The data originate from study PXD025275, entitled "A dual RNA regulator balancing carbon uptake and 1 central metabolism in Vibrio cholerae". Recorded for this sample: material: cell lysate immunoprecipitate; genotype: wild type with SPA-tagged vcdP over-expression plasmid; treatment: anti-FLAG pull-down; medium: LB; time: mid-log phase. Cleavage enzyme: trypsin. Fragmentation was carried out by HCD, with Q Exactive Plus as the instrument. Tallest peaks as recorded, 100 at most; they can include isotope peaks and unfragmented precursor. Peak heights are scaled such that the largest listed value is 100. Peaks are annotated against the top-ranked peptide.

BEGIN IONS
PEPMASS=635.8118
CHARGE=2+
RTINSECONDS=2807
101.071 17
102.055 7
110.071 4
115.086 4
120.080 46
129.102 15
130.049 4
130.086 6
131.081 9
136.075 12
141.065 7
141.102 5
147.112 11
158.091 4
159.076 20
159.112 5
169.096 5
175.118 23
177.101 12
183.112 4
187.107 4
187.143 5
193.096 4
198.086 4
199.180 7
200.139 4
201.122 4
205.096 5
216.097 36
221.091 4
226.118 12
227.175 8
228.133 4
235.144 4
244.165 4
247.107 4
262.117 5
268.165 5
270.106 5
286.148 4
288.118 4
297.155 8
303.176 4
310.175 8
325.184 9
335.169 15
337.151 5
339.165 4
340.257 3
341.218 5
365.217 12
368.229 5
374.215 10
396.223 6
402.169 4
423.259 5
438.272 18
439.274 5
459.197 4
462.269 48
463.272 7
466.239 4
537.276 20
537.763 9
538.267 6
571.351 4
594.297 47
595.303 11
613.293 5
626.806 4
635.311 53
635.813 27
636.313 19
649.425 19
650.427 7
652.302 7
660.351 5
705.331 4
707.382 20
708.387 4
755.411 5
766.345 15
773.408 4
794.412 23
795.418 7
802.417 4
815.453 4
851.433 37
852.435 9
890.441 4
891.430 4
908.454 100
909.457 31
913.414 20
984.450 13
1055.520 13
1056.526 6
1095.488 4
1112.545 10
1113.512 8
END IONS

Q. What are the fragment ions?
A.
y1	175.118
y2	303.176
y3	374.215
y4	537.276
y5	594.297
y6	707.382
y7	794.412
y8	851.433
y9	908.454
y10	1055.520
y11	1112.545
b2	159.076
b3	216.097
y1-17	158.091
y2-17	286.148
y9-18	890.441
y9-17	891.430
b2-18	141.065
b3-18	198.086
b6-18	459.197
a2	131.081
prec-18^2	626.806
prec^2	635.813
int GF-28	177.101
int SL-18	183.112
int GY-28	193.096
int SL	201.122
int GF	205.096
int GY	221.091
int GGF	262.117
Q immonium	101.071
F immonium	120.080
Y immonium	136.075
y5+i	595.303
prec^2+i	636.313
y6+i	708.387
y7+i	795.418
y8+i	852.435
y9+i	909.457
y10+i	1056.526

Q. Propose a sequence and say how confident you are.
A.
1. TGGFGGSLGYAQR - 99%

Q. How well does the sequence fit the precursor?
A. Expected m/z 635.8124; deviation -0.9 ppm.

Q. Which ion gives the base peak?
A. It is y9 at m/z 908.454: the last 9 residues (GGSLGYAQR), charge 1+.

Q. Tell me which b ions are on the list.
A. b2 and b3.

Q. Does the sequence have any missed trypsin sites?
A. None.